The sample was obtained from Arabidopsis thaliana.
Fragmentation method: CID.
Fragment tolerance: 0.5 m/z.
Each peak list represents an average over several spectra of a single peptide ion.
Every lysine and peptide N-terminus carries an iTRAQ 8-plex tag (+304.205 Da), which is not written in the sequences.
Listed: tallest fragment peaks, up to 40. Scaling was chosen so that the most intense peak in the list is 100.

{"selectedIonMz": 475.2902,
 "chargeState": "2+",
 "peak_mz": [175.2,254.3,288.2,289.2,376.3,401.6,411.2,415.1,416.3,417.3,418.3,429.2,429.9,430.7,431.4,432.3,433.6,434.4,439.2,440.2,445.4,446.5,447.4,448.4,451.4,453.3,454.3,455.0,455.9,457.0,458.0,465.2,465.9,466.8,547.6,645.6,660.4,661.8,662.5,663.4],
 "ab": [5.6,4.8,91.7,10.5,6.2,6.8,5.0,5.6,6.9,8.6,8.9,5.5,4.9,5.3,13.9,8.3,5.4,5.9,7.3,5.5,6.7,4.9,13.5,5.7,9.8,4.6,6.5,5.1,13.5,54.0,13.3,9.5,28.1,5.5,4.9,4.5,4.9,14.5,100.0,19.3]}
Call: VGGSGLR
Reliability: fair, 80%
Matched peaks: 175.2 [y1], 288.2 [y2], 376.3 [a1], 662.5 [b5], 663.4 [b5 isotope]